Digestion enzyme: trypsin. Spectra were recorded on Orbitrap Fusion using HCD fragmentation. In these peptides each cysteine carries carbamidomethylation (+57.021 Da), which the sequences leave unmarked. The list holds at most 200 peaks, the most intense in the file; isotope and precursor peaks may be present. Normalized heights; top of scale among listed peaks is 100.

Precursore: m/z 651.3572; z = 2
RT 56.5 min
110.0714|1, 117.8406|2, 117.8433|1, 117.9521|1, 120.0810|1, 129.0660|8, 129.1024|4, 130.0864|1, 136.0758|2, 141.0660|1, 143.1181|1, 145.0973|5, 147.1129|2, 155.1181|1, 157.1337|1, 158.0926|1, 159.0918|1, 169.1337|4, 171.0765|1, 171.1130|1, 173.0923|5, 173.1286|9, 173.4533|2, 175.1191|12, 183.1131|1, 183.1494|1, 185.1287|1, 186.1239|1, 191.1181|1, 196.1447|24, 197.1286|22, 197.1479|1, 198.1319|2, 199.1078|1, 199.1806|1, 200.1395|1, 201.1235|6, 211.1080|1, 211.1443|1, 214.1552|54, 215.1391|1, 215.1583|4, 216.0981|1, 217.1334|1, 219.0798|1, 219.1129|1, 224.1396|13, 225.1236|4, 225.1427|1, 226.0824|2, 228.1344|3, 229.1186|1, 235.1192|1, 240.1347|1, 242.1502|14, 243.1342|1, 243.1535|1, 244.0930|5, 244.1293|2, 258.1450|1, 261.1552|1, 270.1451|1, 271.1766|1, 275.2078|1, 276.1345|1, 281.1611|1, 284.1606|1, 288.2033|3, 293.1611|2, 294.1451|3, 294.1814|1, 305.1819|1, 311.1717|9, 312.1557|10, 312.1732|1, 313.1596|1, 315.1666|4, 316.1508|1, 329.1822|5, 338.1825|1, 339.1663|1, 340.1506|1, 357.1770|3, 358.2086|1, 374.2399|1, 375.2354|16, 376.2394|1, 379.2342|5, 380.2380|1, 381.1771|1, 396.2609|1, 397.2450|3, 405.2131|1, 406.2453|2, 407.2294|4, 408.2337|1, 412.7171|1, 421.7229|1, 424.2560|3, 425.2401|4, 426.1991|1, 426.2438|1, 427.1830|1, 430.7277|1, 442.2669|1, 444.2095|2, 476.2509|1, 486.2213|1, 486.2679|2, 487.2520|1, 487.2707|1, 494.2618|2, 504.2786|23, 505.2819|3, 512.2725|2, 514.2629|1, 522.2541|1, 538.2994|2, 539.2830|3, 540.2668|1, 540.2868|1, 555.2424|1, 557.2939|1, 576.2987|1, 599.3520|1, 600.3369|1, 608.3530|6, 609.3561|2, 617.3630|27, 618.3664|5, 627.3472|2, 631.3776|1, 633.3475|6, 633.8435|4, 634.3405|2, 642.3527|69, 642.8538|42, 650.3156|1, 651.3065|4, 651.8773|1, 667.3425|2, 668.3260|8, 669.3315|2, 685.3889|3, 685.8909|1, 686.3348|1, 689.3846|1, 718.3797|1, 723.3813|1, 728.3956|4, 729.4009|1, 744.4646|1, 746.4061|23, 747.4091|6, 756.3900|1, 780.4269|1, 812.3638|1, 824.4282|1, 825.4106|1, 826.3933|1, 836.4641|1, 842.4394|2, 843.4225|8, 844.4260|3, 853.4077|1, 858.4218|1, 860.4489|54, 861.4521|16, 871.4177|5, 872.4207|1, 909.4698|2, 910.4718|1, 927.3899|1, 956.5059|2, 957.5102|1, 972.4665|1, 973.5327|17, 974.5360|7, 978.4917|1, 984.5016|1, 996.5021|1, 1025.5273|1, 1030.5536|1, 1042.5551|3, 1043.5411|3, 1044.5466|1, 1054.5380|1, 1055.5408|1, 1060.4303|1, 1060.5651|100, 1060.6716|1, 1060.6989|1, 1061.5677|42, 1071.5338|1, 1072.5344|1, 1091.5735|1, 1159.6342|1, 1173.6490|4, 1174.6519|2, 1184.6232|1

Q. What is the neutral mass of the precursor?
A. The neutral mass is 1300.700 Da, from (m/z − 1.00728) × 2.

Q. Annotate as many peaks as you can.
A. y1+ 175.12, y2+ 288.20, y3+ 375.24, y4+ 504.28, y5+ 617.36, y6+ 746.41, y7+ 860.45, y7++ 430.73, y8+ 973.53, y9+ 1060.57, y10+ 1173.65, b2+ 242.15, b3+ 329.18, b4+ 442.27, y1-NH3+ 158.09, y2-NH3+ 271.18, y3-NH3+ 358.21, y4-H2O+ 486.27, y4-NH3+ 487.25, y5-H2O+ 599.35, y5-NH3+ 600.34, y6-H2O+ 728.40, y7-H2O+ 842.44, y7-NH3+ 843.42, y7-H2O++ 421.72, y8-NH3+ 956.51, y9-H2O+ 1042.56, y9-NH3+ 1043.54, b2-H2O+ 224.14, b2-NH3+ 225.12, b3-H2O+ 311.17, b3-NH3+ 312.16, b4-H2O+ 424.26, b4-NH3+ 425.24, b5-H2O+ 538.30, b5-NH3+ 539.28, b6-H2O+ 667.34, b6-NH3+ 668.33, b7-H2O+ 780.43, b8-H2O+ 909.47, b9-H2O+ 996.50, a2+ 214.16, parent-H2O++ 642.35, int IS-CO 173.13, int IS-H2O 183.11, int LN-CO 200.14, int IS 201.12, int EI-CO 215.14, int NE-CO 216.10, int NE-H2O 226.08, int LN 228.13, int EI 243.13, int NE 244.09, int SLN 315.17, int LNE-H2O 339.17, int LNE 357.18, int SLNE 444.21, int NEIE 486.22, a2+ M+1 215.16, b2-H2O+ M+1 225.14, b2+ M+1 243.15, b3-H2O+ M+1 312.17, b3-NH3+ M+1 313.16, y3+ M+1 376.24, b4-NH3+ M+1 426.24, y4-H2O+ M+1 487.27, y4+ M+1 505.28, b5-NH3+ M+1 540.29, y5+ M+1 618.37, parent-H2O++ M+1 642.85, b6-NH3+ M+1 669.33, y6-H2O+ M+1 729.40, y6+ M+1 747.41, y7-NH3+ M+1 844.43, b8-H2O+ M+1 910.47, y8-NH3+ M+1 957.51, y9-NH3+ M+1 1044.55

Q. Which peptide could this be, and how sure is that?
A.
1. QISLNEIESIR, near certain
Probably co-isolated: KLSLAEMLNGVK, 2+, precursor 651.88. Ions: y1+ 147.11, y8+ 861.45, y9+ 974.54, y10+ 1061.57, y11+ 1174.65